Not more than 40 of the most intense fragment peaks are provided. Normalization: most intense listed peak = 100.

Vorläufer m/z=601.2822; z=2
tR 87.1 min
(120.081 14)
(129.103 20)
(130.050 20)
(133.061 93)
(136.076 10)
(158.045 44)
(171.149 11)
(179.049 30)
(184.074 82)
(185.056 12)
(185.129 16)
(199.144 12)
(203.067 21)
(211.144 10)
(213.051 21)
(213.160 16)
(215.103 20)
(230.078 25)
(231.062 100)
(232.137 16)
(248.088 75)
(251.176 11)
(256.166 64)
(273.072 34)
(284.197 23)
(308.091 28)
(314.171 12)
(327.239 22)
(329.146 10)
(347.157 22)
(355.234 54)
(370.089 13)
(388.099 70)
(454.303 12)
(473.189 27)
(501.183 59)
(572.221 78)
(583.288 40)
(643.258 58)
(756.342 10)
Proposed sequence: (+42.01)-DDDIAALVVDN
Confidence in the match: 99%
Competing matches: none close
Elemental formula: C50H80N12O22
Theoretical neutral mass: 1200.5510 Da
Precursor mass error: -1.0 ppm
Bonds covered: 10 of 10
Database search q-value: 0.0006
Order not shown by the fragments: none
Matched peaks: 130.05 a(1); 133.06 y(1); 158.05 b(1); 171.15 int VV-CO; 185.13 int IA; 199.14 int VV; 213.16 int LV; 215.10 int VD; 230.08 y(2)-H2O; 231.06 y(2)-NH3; 248.09 y(2); 256.17 int IAA; 273.07 b(2); 284.20 int ALV; 314.17 int VVD; 329.15 y(3)-H2O; 347.16 y(3); 355.23 int AALV; 370.09 b(3)-H2O; 388.10 b(3); 473.19 a(4); 501.18 b(4); 572.22 b(5); 643.26 b(6); 756.34 b(7)

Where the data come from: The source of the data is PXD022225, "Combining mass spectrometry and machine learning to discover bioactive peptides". The sample was prepared from Mus musculus. The samples were not digested with a protease. Fragmentation type: HCD.